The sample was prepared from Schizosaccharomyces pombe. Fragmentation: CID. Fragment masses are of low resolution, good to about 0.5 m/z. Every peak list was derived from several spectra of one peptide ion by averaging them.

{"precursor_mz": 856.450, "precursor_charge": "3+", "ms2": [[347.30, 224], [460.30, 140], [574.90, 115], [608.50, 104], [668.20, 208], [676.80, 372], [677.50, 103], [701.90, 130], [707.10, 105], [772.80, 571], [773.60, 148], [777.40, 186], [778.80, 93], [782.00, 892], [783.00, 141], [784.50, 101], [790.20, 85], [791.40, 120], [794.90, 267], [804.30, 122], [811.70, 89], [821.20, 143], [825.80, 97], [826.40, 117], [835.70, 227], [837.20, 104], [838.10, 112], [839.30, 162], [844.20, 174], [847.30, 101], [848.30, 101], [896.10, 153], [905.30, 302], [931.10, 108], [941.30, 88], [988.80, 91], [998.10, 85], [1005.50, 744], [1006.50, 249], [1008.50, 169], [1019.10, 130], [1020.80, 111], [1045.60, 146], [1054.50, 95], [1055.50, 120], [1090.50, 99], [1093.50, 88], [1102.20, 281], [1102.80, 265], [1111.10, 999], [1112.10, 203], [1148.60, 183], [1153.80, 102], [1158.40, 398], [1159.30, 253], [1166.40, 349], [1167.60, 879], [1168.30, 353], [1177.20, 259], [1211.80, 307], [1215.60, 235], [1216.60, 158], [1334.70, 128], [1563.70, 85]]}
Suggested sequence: LEHLVDQGLPIWGTC(cam)AGM(ox)ILLSK (0.99)
Calculated monoisotopic mass: 2566.3288 Da
Intensity explained: 46%
From protein: Uncharacterized glutaminase C222.08c (SPAC222.08c, Q9UTE4)
Position in protein: 87-109
Taxon: Schizosaccharomyces pombe
Order not shown by the fragments: L1-D6, Q7-L9, P10-I11, G13-T14, C15-A16, G17-M18, S22-K23
Peak identities:
y_3: 347.30
y_4: 460.30
b_11(2+): 608.50
y_12(2+): 676.80
y_7: 777.40
y_14(2+): 782.00
b_16(2+): 896.10
y_17(2+): 931.10
y_18(2+) or b_18-H2O(2+): 988.80
b_18(2+): 998.10
b_9: 1005.50
b_9 13C: 1006.50
y_9: 1008.50
b_19-H2O(2+): 1045.60
b_19(2+): 1054.50
b_20(2+): 1111.10
y_11: 1166.40
b_21(2+): 1167.60
b_11: 1215.60
b_11 13C: 1216.60